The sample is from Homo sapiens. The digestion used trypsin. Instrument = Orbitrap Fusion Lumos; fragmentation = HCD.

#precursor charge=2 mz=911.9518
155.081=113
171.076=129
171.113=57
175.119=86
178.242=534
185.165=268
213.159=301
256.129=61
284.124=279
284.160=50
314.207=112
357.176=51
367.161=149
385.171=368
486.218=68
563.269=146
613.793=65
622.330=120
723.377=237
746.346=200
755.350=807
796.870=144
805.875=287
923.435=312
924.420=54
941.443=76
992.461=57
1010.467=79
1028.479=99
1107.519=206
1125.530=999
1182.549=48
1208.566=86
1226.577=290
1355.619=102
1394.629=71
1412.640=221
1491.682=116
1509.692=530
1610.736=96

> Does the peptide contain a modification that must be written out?
Yes. Modification(s): dioxidation on W10.

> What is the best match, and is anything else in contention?
LVTPGETPSW[+31.9898]TGSGFVR (90%)

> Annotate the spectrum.
175.119: y1; 622.330: y6; 723.377: y7; 941.443: y8; 1028.479: y9; 1125.530: y10; 563.269: y10^2+; 1226.577: y11; 613.793: y11^2+; 1355.619: y12; 1412.640: y13; 1509.692: y14; 755.350: y14^2+; 1610.736: y15; 805.875: y15^2+; 213.159: b2; 314.207: b3; 923.435: y8-H2O; 924.420: y8-NH3; 1010.467: y9-H2O; 1107.519: y10-H2O; 1208.566: y11-H2O; 1394.629: y13-H2O; 1491.682: y14-H2O; 746.346: y14-H2O^2+; 796.870: y15-H2O^2+; 185.165: a2; 155.081: int(PG); 256.129: int(TPG); 284.124: int(PGE); 385.171: int(TPGE)

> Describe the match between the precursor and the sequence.
That is an error of -0.4 ppm, since the calculated m/z is 911.9521.